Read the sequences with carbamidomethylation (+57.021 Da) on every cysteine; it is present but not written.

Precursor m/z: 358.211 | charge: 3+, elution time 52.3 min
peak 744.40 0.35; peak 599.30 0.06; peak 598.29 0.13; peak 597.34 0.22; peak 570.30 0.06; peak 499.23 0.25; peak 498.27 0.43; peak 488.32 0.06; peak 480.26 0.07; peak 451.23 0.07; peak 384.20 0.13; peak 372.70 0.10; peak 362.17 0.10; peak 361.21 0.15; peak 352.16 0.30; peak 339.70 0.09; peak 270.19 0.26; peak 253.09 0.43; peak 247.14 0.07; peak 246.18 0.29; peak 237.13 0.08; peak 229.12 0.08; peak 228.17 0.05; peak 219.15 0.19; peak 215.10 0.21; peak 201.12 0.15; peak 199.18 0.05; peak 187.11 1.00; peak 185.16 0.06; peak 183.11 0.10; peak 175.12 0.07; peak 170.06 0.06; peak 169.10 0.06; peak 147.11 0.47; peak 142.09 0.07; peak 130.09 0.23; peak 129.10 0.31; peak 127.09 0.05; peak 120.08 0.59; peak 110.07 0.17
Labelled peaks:
- y1, 147.11
- b2, 270.19
- y1-H2O, 129.10
- y1-NH3, 130.09
- b2-NH3 2+, 127.09
- b3-H2O 2+, 175.12
Candidate: RLPM(ox)LDAIK
Reliability: very likely, 90%
Elemental formula: C47H85N13O13S; Calculated monoisotopic mass: 1071.6111 Da; Matched intensity: 18%; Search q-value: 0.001; Protein: Lysine--tRNA ligase (lysS, A0A857DGK2); Position in protein: 310-318; Taxon: Dehalobacter restrictus; Order not fixed by the main ion series: R1-L2, P3-I8

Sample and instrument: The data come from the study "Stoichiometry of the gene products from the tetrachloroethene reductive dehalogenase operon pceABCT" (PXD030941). Sample species: Dehalobacter restrictus. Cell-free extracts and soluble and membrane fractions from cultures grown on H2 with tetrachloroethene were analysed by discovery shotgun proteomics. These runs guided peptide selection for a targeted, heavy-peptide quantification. Digestion enzyme: trypsin. Setup: Orbitrap Exploris 480, HCD.